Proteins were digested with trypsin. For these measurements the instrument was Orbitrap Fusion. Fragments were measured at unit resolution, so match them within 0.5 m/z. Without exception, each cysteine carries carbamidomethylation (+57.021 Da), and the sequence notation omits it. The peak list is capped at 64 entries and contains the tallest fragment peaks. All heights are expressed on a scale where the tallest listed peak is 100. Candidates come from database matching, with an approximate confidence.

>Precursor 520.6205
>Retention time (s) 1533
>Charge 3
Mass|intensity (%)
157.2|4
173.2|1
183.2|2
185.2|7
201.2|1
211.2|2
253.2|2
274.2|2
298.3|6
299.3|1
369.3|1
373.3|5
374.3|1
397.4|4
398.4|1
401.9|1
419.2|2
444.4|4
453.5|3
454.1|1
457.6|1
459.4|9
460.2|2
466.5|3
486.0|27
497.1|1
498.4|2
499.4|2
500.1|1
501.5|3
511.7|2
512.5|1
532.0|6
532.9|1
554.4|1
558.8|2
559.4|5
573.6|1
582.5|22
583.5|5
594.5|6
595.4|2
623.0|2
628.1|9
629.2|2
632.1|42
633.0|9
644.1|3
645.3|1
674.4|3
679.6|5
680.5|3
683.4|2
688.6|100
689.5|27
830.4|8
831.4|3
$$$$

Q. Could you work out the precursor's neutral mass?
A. First m/z − 1.00728, then × 3: 1558.840 Da.

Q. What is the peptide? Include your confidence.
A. ALIVTMEKDDAVVR
Estimated probability: 99%

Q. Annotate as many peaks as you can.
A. 185.2 [b2], 274.2 [y2], 298.3 [b3], 373.3 [y3], 374.3 [y3+i], 397.4 [b4], 398.4 [b4+i], 444.4 [y4], 459.4 [y12(3+)], 466.5 [y8(2+)], 498.4 [b5], 501.5 [b9(2+)], 532.0 [y9(2+)], 558.8 [b10(2+)], 559.4 [y5], 582.5 [y10(2+)], 594.5 [b11(2+)], 632.1 [y11(2+)], 644.1 [b12(2+)], 674.4 [y6], 688.6 [y12(2+)]

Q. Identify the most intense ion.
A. The peak at m/z 688.6 is y12(2+): the last 12 residues (IVTMEKDDAVVR), charge 2+.

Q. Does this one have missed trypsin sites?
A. 1 skipped, after K8.

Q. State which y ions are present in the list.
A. y2, y3, y4, y5, y6, y8, y9, y10, y11 and y12.